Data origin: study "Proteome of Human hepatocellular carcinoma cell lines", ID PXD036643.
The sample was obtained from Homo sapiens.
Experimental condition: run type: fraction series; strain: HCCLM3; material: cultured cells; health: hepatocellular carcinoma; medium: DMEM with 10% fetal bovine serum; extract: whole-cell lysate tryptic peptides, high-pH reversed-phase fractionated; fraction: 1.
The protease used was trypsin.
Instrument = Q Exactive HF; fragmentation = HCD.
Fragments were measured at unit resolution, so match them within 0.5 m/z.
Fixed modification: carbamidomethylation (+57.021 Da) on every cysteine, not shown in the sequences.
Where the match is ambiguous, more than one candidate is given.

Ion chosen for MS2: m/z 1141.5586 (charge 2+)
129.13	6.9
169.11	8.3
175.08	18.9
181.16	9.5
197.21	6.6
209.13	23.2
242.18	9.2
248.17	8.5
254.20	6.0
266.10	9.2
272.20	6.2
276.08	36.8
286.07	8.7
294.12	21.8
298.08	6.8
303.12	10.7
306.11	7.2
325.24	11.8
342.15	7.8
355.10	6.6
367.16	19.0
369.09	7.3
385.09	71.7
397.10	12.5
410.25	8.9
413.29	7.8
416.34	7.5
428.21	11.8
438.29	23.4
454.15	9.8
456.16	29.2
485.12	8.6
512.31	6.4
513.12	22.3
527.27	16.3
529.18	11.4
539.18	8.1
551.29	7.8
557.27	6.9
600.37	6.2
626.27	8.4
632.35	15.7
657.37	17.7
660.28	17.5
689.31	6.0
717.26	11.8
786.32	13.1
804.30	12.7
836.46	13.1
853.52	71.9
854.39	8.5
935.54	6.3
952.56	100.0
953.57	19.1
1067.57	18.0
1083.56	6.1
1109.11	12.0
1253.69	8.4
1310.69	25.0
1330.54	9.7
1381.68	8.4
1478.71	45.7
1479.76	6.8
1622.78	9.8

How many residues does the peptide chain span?
Length: 22 residues.

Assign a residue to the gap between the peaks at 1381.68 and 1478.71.
A difference of 97.03 is observed; it matches proline (P), residue mass 97.05.

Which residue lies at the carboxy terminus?
Arginine, written R.

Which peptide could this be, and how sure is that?
SCHAGFGSPAGWDVPVGALIQR (0.99)

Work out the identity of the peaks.
- 175.08: y1
- 248.17: b2
- 286.07: y2-NH3
- 303.12: y2
- 367.16: b3-H2O
- 385.09: b3
- 416.34: y3
- 428.21: a4
- 456.16: b4
- 485.12: a5
- 512.31: y4-NH3
- 513.12: b5
- 529.18: y4
- 600.37: y5
- 657.37: y6
- 660.28: b6
- 689.31: a7
- 717.26: b7
- 786.32: b8-H2O
- 804.30: b8
- 836.46: y8-NH3
- 853.52: y8
- 854.39: y8 iso1
- 935.54: y9-NH3
- 952.56: y9
- 953.57: y9 iso1
- 1067.57: y10
- 1253.69: y11
- 1310.69: y12
- 1330.54: b13
- 1381.68: y13
- 1478.71: y14
- 1479.76: y14 iso1
- 1622.78: y16

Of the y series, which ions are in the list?
y1, y2, y3, y4, y5, y6, y8, y9, y10, y11, y12, y13, y14 and y16.